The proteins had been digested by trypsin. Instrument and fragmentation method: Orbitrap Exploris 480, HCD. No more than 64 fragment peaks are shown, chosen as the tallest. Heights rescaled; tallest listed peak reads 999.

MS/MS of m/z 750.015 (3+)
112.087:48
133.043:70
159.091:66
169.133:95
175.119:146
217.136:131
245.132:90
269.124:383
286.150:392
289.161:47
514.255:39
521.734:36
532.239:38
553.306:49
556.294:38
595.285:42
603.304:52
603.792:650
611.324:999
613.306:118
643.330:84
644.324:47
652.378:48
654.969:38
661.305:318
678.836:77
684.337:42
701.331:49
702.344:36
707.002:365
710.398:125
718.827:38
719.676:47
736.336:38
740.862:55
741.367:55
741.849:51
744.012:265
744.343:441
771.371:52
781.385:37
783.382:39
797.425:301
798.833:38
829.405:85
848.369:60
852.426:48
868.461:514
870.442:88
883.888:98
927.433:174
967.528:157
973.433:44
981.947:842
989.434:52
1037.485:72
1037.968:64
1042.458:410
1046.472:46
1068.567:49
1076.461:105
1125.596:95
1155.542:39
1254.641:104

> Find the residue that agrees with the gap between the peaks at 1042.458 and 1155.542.
With a residue mass of 113.084, leucine or isoleucine (L/I) matches the gap of 113.084.

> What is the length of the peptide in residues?
Length: 18 residues.

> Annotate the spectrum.
175.12	y1
603.79	y9++
661.31	y10++
798.83	y12++
848.37	y13++
883.89	y14++
981.95	y16++
654.97	y16+++
707.00	y17+++
286.15	b2
553.31	b5
652.38	b6
927.43	b8
1042.46	b9
521.73	b9++
1155.54	b10
556.29	y4-NH3
643.33	y5-NH3
829.41	y6-NH3
989.43	y7-NH3
1076.46	y8-NH3
973.43	y16-NH3++
269.12	b2-NH3
744.01	p-H2O+++
744.34	p-NH3+++
112.09	imm. R-NH3
133.04	imm. C(cam)
159.09	imm. W

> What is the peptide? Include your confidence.
ERPVAVC(cam)DDISC(cam)WSQNRR
ID confidence: 99%
Not ruled out: none
Likely interfering peptide: IMEGTVASVPPQGGR, 2+, precursor 749.89. Ions: b2 245.13, y3 289.16, b5 532.24, y6 611.32, b7 702.34, y8 797.43, y9 868.46, y10 967.53, y12 1125.60, y13 1254.64